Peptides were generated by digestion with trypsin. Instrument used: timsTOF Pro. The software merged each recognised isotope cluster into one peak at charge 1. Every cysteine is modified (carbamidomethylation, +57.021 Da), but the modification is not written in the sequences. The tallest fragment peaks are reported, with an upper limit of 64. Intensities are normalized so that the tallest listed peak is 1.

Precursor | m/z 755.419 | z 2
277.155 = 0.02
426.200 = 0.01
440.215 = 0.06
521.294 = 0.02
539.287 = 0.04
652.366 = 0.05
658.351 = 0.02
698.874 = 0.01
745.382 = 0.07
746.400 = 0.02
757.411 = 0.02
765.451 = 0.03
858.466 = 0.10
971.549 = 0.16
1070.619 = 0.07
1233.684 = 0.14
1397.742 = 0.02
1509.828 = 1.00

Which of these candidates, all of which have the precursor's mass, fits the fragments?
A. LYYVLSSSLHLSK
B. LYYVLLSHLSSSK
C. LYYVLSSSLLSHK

Option B. Counting the matched b and y ions gives 9 for A, 13 for B and 9 for C.

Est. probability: 0.99
Interpreted peaks: 521.294 = y5, 658.351 = y6, 745.382 = y7, 858.466 = y8, 971.549 = y9, 1070.619 = y10, 1233.684 = y11, 698.874 = y12^2, 277.155 = b2, 440.215 = b3, 539.287 = b4, 652.366 = b5, 765.451 = b6, 746.400 = parent-H2O^2, 1509.828 = parent, 426.200 = internal YYV